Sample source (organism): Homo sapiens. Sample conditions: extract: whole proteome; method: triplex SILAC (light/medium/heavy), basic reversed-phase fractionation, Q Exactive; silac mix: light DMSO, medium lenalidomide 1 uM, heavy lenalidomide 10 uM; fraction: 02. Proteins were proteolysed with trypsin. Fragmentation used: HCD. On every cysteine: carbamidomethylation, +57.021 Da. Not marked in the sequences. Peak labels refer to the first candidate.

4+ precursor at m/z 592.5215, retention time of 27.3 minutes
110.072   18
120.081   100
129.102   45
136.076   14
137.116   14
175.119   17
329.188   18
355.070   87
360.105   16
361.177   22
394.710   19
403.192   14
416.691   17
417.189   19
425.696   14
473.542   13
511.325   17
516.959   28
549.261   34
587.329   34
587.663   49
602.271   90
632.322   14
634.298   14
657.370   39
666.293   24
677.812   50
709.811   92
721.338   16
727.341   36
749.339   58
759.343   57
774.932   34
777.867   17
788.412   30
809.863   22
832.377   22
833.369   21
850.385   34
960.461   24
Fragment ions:
mz,ion
120.081,immonium F
709.811,y12^2+
602.271,b5
749.339,b6
759.343,y13^2+
677.812,y12-CH4SO^2+
657.370,y5
727.341,y13-CH4SO^2+
549.261,y9^2+
850.385,b7
788.412,y6
960.461,y8
666.293,y11^2+
809.863,y14^2+
832.377,b7-H2O
833.369,b7-NH3
417.189,b3
394.710,y6^2+
110.072,immonium H
329.188,y5^2+
777.867,y14-CH4SO^2+
175.119,y1
416.691,b7-H2O^2+
425.696,b7^2+
634.298,y11-CH4SO^2+
473.542,y12^3+
Interpretation: MREANFTVSSM(ox)HGDMPQKER (confidence 99%)
Chemical formula: C96H155N31O33S3 | Monoisotopic mass: 2366.0566 Da | Precursor error: +0.1 ppm | Cleavages seen: 11 of 19 | Protein's organism: Homo sapiens | Measured neutral mass: 2366.057 Da | Residues whose order the peaks leave open: M1-E3, A4-N5, S10-M11, G13-D14, P16-E19